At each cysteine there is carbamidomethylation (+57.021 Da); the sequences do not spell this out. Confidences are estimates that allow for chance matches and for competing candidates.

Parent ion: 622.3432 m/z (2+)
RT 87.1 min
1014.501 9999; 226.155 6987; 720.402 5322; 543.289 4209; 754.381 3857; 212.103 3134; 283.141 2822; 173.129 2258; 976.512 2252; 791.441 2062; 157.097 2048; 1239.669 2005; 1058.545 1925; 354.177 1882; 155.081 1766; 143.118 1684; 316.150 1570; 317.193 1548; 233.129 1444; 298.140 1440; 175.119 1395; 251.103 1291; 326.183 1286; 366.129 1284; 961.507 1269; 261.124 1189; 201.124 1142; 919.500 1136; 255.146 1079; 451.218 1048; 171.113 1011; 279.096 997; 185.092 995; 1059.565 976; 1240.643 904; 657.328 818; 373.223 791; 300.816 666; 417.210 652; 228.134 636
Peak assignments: 175.12 -> y1, 720.40 -> y6, 791.44 -> y7, 919.50 -> y9, 976.51 -> y10, 171.11 -> b2, 143.12 -> a2
Ranked matches:
#1 AVPGGAAPTIFSR (prob. 0.99)
Molecular formula: C56H90N16O16; Calculated mass: 1242.6721 Da; Share of listed intensity explained: 18%; Bond coverage: 6 of 12; Stretches of unproven order: A1-V2, G5-A6, P8-S12
Another precursor seems to contribute: LSDYFPKPYPNPEAAR, 3+, precursor 622.31. Ions: 201.12 -> b2, 316.15 -> b3, 317.19 -> y3, 543.29 -> y5, 657.33 -> y6, 754.38 -> y7, 1014.50 -> y9

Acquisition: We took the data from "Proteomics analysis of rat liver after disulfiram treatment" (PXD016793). The sample material stems from Rattus norvegicus. Recorded for this sample: strain: Sprague-Dawley; material: liver; treatment: disulfiram; dose: 100 mg/kg body weight; medium: standard diet; time: 12 weeks. Cleavage enzyme: trypsin. Run on Q Exactive, fragmented with HCD.